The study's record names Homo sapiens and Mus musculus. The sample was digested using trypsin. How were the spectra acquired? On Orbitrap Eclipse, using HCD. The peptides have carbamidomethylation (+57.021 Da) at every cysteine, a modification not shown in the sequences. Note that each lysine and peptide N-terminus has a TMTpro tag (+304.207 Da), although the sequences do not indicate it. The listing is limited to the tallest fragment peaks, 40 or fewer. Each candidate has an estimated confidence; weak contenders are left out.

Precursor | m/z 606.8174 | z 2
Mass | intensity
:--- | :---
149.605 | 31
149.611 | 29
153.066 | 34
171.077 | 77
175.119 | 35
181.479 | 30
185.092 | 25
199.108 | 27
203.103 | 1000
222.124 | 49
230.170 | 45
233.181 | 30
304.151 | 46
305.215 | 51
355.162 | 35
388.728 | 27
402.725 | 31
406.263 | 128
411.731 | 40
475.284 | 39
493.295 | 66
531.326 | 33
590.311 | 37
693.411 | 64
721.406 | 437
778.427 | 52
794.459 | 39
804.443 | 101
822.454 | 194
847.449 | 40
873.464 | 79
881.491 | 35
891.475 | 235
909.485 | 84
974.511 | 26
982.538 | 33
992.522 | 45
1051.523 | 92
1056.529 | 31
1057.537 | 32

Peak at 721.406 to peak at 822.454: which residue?
The gap comes to 101.048. The residue that fits is threonine (T), residue mass 101.048.

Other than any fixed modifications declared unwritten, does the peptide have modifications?
Negative.

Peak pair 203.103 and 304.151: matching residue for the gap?
The gap comes to 101.048. The residue that fits is threonine (T), residue mass 101.048.

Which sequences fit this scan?
TSDLTSTPS (99%)

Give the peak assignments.
203.103 -> y2+ | 304.151 -> y3+ | 406.263 -> b1+ | 493.295 -> b2+ | 721.406 -> b4+ | 822.454 -> b5+ | 909.485 -> b6+ | 185.092 -> y2-H2O+ | 475.284 -> b2-H2O+ | 590.311 -> b3-H2O+ | 804.443 -> b5-H2O+ | 891.475 -> b6-H2O+ | 992.522 -> b7-H2O+ | 693.411 -> a4+ | 794.459 -> a5+ | 881.491 -> a6+ | 199.108 -> internal-TP | 305.215 -> tag ion

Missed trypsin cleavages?
It has none.

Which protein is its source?
Protein bassoon (BSN, Q9UPA5, Homo sapiens), residues 175 to 183; number of other genes with the same peptide: 1.

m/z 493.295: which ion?
m/z 493.295 is b2+: the first 2 residues (TS), charge 1+.

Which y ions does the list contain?
y2 and y3.